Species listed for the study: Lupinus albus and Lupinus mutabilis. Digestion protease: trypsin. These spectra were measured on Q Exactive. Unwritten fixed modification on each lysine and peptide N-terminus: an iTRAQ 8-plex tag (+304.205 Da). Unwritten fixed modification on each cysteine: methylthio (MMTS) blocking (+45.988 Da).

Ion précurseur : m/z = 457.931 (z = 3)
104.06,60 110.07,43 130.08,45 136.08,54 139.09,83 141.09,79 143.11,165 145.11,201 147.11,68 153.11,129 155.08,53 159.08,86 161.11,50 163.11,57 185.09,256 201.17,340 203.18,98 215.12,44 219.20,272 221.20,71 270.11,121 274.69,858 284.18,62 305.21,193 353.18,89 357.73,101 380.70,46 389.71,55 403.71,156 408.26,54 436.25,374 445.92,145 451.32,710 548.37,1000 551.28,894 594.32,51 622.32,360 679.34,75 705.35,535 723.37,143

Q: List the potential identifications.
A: MDATTPK
ID confidence: secure

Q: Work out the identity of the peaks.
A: y2++ 274.69; tag ion 305.21; a1 408.26; b1 436.25; y1 451.32; y2 548.37; b2 551.28; a3 594.32; b3 622.32; b4-H2O 705.35; b4 723.37

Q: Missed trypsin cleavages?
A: No.

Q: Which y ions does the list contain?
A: y1 and y2.